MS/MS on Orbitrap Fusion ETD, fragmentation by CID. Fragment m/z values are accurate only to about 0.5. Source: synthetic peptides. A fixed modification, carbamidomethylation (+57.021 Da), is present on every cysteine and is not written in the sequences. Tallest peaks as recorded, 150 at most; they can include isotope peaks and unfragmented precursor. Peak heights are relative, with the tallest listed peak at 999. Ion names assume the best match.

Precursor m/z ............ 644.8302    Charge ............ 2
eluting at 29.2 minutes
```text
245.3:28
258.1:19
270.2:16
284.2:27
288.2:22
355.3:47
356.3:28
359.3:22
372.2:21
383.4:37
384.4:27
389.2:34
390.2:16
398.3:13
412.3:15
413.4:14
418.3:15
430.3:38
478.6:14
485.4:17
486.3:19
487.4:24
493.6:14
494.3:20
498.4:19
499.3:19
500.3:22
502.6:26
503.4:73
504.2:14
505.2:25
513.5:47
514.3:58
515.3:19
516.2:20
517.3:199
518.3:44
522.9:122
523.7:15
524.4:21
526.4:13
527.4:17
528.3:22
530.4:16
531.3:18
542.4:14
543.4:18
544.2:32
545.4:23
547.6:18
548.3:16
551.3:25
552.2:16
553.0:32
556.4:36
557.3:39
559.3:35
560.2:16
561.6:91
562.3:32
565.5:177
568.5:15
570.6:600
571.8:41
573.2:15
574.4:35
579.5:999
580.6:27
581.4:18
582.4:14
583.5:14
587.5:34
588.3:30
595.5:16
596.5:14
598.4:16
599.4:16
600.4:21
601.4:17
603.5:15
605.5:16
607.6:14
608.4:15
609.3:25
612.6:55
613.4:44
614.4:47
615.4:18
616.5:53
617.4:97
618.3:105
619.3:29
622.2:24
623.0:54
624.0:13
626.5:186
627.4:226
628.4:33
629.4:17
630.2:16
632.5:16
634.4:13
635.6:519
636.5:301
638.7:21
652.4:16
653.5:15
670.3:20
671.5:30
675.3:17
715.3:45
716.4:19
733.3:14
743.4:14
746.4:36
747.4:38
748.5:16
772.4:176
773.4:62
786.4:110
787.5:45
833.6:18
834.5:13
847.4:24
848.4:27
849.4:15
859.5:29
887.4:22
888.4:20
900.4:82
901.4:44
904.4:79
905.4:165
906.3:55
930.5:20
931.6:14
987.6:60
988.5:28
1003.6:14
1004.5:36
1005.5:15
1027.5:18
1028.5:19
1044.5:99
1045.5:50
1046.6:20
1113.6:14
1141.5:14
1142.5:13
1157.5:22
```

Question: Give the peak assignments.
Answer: 245.3 y2 | 284.2 y3-H2O | 359.3 b3 | 389.2 y4 | 430.3 b4 | 503.4 y5 | 504.2 y5 isotope | 517.3 b5 | 518.3 b5 isotope | 522.9 b11 2+ | 557.3 y6-NH3 | 574.4 y6 | 579.5 b12 2+ | 614.4 b6 | 615.4 b6 isotope | 635.6 p-H2O 2+ | 715.3 b7 | 716.4 b7 isotope | 772.4 y8 | 773.4 y8 isotope | 786.4 b8 | 787.5 b8 isotope | 859.5 y9 | 900.4 b9 | 901.4 b9 isotope | 930.5 y10 | 931.6 y10 isotope | 987.6 b10 | 988.5 b10 isotope | 1044.5 b11 | 1045.5 b11 isotope | 1157.5 b12

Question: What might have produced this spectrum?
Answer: SDRASPTANSGLL
How sure: 99%

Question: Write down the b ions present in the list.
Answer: b3, b4, b5, b6, b7, b8, b9, b10, b11 and b12.

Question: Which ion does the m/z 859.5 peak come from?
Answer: m/z 859.5 represents y9, namely the last 9 residues (SPTANSGLL), charge 1+.

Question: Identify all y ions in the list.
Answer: y2, y4, y5, y6, y8, y9 and y10.